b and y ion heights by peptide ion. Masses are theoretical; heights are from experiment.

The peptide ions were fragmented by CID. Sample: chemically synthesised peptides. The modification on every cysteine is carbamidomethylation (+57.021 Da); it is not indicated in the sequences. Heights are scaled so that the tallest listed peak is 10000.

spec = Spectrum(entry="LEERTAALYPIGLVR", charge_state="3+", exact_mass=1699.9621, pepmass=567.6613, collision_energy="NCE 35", mz=[175.1190, 243.1339, 264.6425, 274.1874, 279.1921, 315.1663, 327.7185, 350.6848, 372.1765, 386.2034, 387.2714, 409.2502, 442.7455, 444.2929, 465.7922, 501.3108, 528.2776, 557.3770, 572.8035, 587.3531, 629.3253, 629.3455, 654.4297, 657.8563, 665.4037, 700.3624, 714.3983, 729.9250, 763.9325, 771.3995, 817.4930, 884.4836, 930.5771, 1001.6143, 1047.5470, 1427.7893], intensity=[51, 64, 7, 112, 6, 3, 6802, 46, 86, 192, 245, 1967, 1459, 2386, 185, 362, 138, 955, 175, 33, 710, 710, 10000, 380, 65, 144, 228, 339, 113, 598, 1121, 1938, 70, 28, 2737, 2], label=["y1", "b2", "b4++", "y2", "y5++", "b5++", "y6++", "b6++", "b3", "b7++", "y3", "y7++", "b8++", "y4", "y8++", "y9++", "b4", "y5", "b10++", "y11++", "b5", "b11++", "y6", "b12++", "y12++", "b6", "b13++", "y13++", "b14++", "b7", "y7", "b8", "y8", "y9", "b9", "b13"])

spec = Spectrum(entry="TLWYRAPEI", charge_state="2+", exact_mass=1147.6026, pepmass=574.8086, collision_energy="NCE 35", mz=[215.1390, 261.1445, 293.1714, 358.1973, 396.2136, 401.2183, 429.2344, 444.7400, 467.7427, 509.2613, 524.2847, 564.2817, 585.3355, 720.3828, 748.3988, 791.4199, 888.4727, 934.4781, 1017.5153, 1047.5621], intensity=[1698, 106, 6, 1517, 48, 1002, 860, 874, 10000, 3860, 294, 395, 872, 801, 2935, 2163, 146, 7065, 595, 6], label=["b2", "y2", "y5++", "y3", "b6++", "b3", "y4", "b7++", "y7++", "b8++", "y8++", "b4", "y5", "b5", "y6", "b6", "b7", "y7", "b8", "y8"])

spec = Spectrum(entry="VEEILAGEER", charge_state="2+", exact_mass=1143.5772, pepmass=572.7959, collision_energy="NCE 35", mz=[175.1190, 229.1183, 281.1350, 304.1616, 358.1609, 394.2191, 433.2041, 458.7404, 471.2449, 490.2256, 523.2617, 561.2627, 584.3290, 655.3661, 674.3468, 712.3876, 787.4308, 841.4302, 916.4734, 970.4728, 1045.5160], intensity=[132, 2003, 29, 864, 1843, 19, 923, 411, 3374, 10000, 280, 8081, 2205, 6733, 6089, 750, 2262, 702, 5439, 365, 144], label=["y1", "b2", "y5++", "y2", "b3", "y7++", "y3", "y8++", "b4", "y4", "y9++", "y5", "b5", "b6", "y6", "b7", "y7", "b8", "y8", "b9", "y9"])

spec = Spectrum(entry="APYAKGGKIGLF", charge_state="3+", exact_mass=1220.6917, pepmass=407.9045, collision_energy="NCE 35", mz=[166.0863, 169.0972, 266.1499, 279.1703, 289.1891, 317.6998, 323.1714, 332.1605, 336.1918, 346.2105, 387.2189, 403.1976, 410.2580, 443.7609, 445.7766, 449.2758, 472.2716, 527.3082, 528.8137, 531.2925, 575.8346, 588.3140, 634.3923, 645.3355, 691.4138, 773.4304, 819.5087, 886.5145, 890.5458, 943.5359], intensity=[1339, 919, 197, 229, 20, 16, 1179, 307, 111, 394, 274, 6, 36, 78, 832, 82, 318, 10000, 2354, 2992, 5840, 38, 69, 316, 484, 2, 50, 3, 40, 2], label=["y1", "b2", "b5++", "y2", "y5++", "y6++", "b7++", "b3", "y3", "y7++", "b8++", "b4", "y8++", "b9++", "y9++", "y4", "b10++", "y10++", "b11++", "b5", "y11++", "b6", "y6", "b7", "y7", "b8", "y8", "b9", "y9", "b10"])

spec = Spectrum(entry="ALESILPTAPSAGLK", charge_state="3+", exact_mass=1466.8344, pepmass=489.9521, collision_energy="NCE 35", mz=[147.1128, 159.1128, 185.1284, 238.1474, 260.1969, 286.6738, 314.1711, 317.2183, 322.1923, 372.7162, 401.2031, 421.2425, 475.2875, 514.2871, 534.3266, 572.3402, 577.8426, 627.3712, 642.3639, 643.3774, 724.4240, 744.4250, 825.4716, 841.4778, 896.5088, 954.5618, 993.5615, 1154.6780], intensity=[199, 204, 10000, 127, 370, 1635, 4351, 333, 2306, 501, 2433, 9253, 4827, 4597, 565, 8838, 2756, 6455, 9106, 1520, 1094, 1151, 1151, 1058, 405, 25, 24, 23], label=["y1", "y3++", "b2", "y5++", "y2", "y6++", "b3", "y3", "y7++", "y8++", "b4", "y9++", "y5", "b5", "y11++", "y6", "y12++", "b6", "y13++", "y7", "b7", "y8", "b8", "y9", "b9", "y10", "b10", "y12"])

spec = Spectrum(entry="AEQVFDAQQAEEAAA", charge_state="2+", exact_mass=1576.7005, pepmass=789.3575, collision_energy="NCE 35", mz=[232.1292, 329.1456, 361.1718, 428.2140, 490.2144, 561.2515, 575.2824, 689.3101, 690.3093, 761.3464, 817.3687, 888.4058, 889.4050, 1003.4327, 1017.4636, 1088.5007, 1150.5011, 1217.5433, 1249.5696, 1346.5859, 1377.6281, 1417.6230, 1488.6602, 1506.6707], intensity=[183, 2218, 1314, 3903, 2286, 3402, 9916, 6921, 6903, 10000, 6373, 3777, 9925, 7357, 5141, 3730, 4663, 5253, 880, 2181, 133, 1774, 39, 43], label=["y3", "b3", "y4", "b4", "y5", "y6", "b5", "y7", "b6", "b7", "y8", "y9", "b8", "y10", "b9", "b10", "y11", "b11", "y12", "b12", "y13", "b13", "b14", "y14"])

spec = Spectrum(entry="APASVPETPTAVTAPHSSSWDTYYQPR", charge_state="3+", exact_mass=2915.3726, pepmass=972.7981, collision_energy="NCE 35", mz=[272.1717, 282.1505, 327.1663, 400.2303, 414.2060, 426.2347, 471.7194, 523.2875, 563.2936, 564.7591, 608.2751, 651.7911, 652.3301, 695.3071, 726.3569, 753.3777, 763.8366, 764.3937, 807.9097, 812.3630, 827.4046, 847.8815, 850.4305, 851.4258, 894.9418, 898.4053, 942.4316, 951.4782, 983.4581, 987.9814, 1022.5153, 1033.9819, 1045.4949, 1082.5083, 1096.0188, 1121.5837, 1128.5109, 1133.0322, 1177.5504, 1197.5535, 1215.5430, 1222.6313, 1259.0820, 1293.6685, 1295.6140, 1302.5750, 1371.6377, 1374.6487, 1389.6069, 1390.7213, 1423.1750, 1526.6659, 1527.7802, 1614.8123, 1623.7186, 1694.7557, 1701.8442, 1795.8035, 1894.8718, 1965.9089], intensity=[270, 141, 1426, 1392, 57, 10000, 421, 336, 1306, 256, 200, 578, 740, 383, 1196, 1345, 141, 1296, 472, 6934, 4351, 954, 1963, 1213, 344, 2104, 2083, 1639, 114, 601, 676, 1091, 2410, 8545, 873, 795, 812, 5586, 806, 2495, 1509, 355, 598, 1251, 6650, 1245, 443, 3374, 1528, 1943, 65, 323, 378, 190, 4583, 831, 76, 1227, 166, 52], label=["y2", "y4++", "b4", "y3", "y6++", "b5", "y7++", "b6", "y4", "y8++", "y9++", "y10++", "b7", "y11++", "y5", "b8", "y12++", "b16++", "b17++", "y13++", "y6", "y14++", "b9", "b18++", "b19++", "y15++", "y7", "b10", "y17++", "b20++", "b11", "y18++", "b21++", "y19++", "b22++", "b12", "y8", "y20++", "b23++", "y21++", "y9", "b13", "b24++", "b14", "y23++", "y10", "b26++", "y25++", "y11", "b15", "y26++", "y12", "b16", "b17", "y13", "y14", "b18", "y15", "y16", "y17"])

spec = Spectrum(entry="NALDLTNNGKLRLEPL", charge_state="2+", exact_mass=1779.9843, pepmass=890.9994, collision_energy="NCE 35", mz=[299.1714, 358.1973, 414.1983, 463.2951, 471.2813, 520.3166, 521.2698, 527.2824, 577.3380, 627.3824, 628.3301, 655.8624, 684.4039, 712.4044, 740.4665, 741.9174, 742.3730, 776.9257, 798.4594, 825.4521, 833.9780, 856.4159, 868.5615, 913.4374, 925.5829, 1039.6259, 1041.5323, 1153.6688, 1154.6165, 1254.7164, 1310.7175, 1367.8005, 1423.8016, 1482.8275, 1552.8442, 1595.9115], intensity=[298, 68, 714, 75, 67, 152, 111, 414, 191, 1464, 715, 726, 2170, 751, 1189, 1476, 941, 10000, 948, 3389, 1814, 498, 1246, 171, 1328, 780, 414, 955, 1035, 2312, 522, 707, 415, 657, 1650, 64], label=["b3", "y3", "b4", "y8++", "y4", "y9++", "b10++", "b5", "y10++", "y5", "b6", "b12++", "y12++", "b13++", "y6", "y13++", "b7", "b14++", "y14++", "b15++", "y15++", "b8", "y7", "b9", "y8", "y9", "b10", "y10", "b11", "y11", "b12", "y12", "b13", "y13", "b14", "y14"])

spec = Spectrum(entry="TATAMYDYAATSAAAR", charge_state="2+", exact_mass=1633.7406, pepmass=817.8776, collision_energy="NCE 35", mz=[246.1561, 274.1397, 317.1932, 345.1768, 388.2303, 441.2274, 475.2623, 476.2173, 576.3100, 580.2725, 639.2807, 645.7928, 647.3471, 681.3113, 718.3842, 731.8352, 754.3076, 767.3538, 881.4476, 917.3710, 988.4081, 996.4745, 1059.4452, 1159.5378, 1160.4928, 1247.5249, 1290.5784, 1318.5620, 1361.6155, 1389.5991, 1460.6362, 1462.6631], intensity=[384, 166, 1030, 292, 1707, 101, 3728, 1674, 5757, 63, 1189, 420, 6597, 234, 5903, 2382, 1846, 120, 4336, 1691, 2281, 7715, 1616, 10000, 5469, 511, 3167, 307, 928, 599, 436, 303], label=["y2", "b3", "y3", "b4", "y4", "y9++", "y5", "b5", "y6", "y11++", "b6", "y12++", "y7", "y13++", "y8", "y14++", "b7", "y15++", "y9", "b8", "b9", "y10", "b10", "y11", "b11", "b12", "y12", "b13", "y13", "b14", "b15", "y14"])

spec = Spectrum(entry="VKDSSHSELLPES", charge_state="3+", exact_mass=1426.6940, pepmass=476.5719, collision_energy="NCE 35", mz=[172.1024, 228.1707, 235.0925, 327.6639, 332.1452, 343.1976, 371.1799, 430.2296, 435.7012, 445.2293, 456.2271, 492.2433, 499.7431, 517.2617, 543.2591, 548.7853, 558.3134, 597.3117, 600.7726, 654.3206, 661.8329, 687.3560, 741.3526, 774.3880, 870.3952, 911.4469, 983.4792, 998.4789, 1085.5110, 1096.5634], intensity=[3, 163, 46, 149, 840, 51, 85, 40, 123, 109, 111, 323, 61, 19, 26, 6436, 22, 941, 1184, 65, 10000, 21, 6, 4, 149, 1, 23, 11, 1, 49], label=["b3++", "b2", "y2", "b6++", "y3", "b3", "b7++", "b4", "b8++", "y4", "y8++", "b9++", "y9++", "b5", "y10++", "b10++", "y5", "b11++", "y11++", "b6", "b12++", "y6", "b7", "y7", "b8", "y8", "b9", "y9", "y10", "b10"])

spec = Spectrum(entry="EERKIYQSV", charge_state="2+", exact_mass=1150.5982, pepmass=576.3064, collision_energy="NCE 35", mz=[205.1183, 259.0925, 272.1479, 328.6899, 333.1768, 369.2133, 410.2216, 415.1936, 447.2638, 474.2509, 496.2402, 511.7851, 517.7669, 543.2885, 609.3243, 656.3726, 737.4192, 819.4359, 893.5203, 947.4945, 1034.5265], intensity=[923, 162, 16, 40, 704, 31, 330, 868, 7998, 1779, 1175, 10000, 5903, 1044, 172, 3691, 658, 3716, 332, 1705, 122], label=["y2", "b2", "b4++", "b5++", "y3", "y6++", "b6++", "b3", "y7++", "b7++", "y4", "y8++", "b8++", "b4", "y5", "b5", "y6", "b6", "y7", "b7", "b8"])

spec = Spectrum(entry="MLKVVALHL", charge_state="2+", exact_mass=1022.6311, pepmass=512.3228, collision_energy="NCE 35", mz=[227.1446, 245.1318, 269.1608, 286.1855, 326.2130, 373.2268, 378.2460, 382.2449, 390.2605, 446.7755, 446.8026, 453.2820, 472.2952, 552.3504, 571.3636, 642.4008, 651.4188, 755.4848, 779.5138, 892.5437, 892.5978], intensity=[38, 1111, 2524, 187, 102, 1448, 70, 1017, 8110, 10000, 10000, 2520, 5361, 5923, 1586, 748, 6494, 3521, 4050, 7119, 7119], label=["y4++", "b2", "y2", "b5++", "y6++", "b3", "b7++", "y3", "y7++", "b8++", "y8++", "y4", "b4", "y5", "b5", "b6", "y6", "b7", "y7", "b8", "y8"])